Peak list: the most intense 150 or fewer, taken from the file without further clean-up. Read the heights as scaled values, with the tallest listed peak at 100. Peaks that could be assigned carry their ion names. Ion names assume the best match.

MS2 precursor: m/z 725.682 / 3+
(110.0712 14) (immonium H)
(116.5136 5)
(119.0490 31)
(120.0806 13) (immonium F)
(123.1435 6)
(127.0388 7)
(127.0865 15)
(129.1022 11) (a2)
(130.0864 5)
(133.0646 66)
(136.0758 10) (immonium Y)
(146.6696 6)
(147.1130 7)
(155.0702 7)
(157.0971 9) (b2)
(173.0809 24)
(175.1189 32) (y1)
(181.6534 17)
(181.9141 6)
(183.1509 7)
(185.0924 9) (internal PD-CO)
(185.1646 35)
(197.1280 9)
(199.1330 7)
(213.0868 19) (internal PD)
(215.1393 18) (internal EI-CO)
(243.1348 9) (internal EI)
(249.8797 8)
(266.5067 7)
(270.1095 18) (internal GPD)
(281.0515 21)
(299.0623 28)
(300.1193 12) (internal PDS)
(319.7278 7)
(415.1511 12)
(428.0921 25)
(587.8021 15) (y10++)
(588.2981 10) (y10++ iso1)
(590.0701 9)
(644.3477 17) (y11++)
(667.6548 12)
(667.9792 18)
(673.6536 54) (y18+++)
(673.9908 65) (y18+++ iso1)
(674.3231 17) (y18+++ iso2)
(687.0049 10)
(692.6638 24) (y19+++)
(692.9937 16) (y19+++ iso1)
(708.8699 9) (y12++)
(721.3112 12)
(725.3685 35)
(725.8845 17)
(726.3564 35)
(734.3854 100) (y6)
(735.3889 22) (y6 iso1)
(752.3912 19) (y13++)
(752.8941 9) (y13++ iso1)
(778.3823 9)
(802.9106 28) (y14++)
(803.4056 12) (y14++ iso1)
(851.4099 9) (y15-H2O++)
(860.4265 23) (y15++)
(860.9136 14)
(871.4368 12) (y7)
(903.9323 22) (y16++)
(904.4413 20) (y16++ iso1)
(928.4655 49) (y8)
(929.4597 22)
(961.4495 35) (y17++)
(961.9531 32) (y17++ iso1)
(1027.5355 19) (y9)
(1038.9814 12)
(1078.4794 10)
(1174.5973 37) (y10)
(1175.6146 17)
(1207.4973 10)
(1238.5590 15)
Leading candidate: VGPDSDTSEIFVGHPLYADR
Confidence in the match: 99%
PTMs: none
Elemental formula: C96H143N25O33
Share of listed intensity explained: 58%
Backbone bonds with an ion: 15 of 19
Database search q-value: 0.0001
From protein: AAA+ ATPase domain-containing protein (Rv1204c, O05305)
Protein positions: 279-298
Protein's organism: Mycobacterium tuberculosis

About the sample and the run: Sample species: Mycobacterium tuberculosis H37Rv. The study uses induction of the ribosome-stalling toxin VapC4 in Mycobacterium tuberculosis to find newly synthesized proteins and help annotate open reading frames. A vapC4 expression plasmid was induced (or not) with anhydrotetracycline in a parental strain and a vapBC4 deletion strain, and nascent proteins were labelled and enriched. The protease here was trypsin. Instrument for these spectra: Orbitrap Eclipse.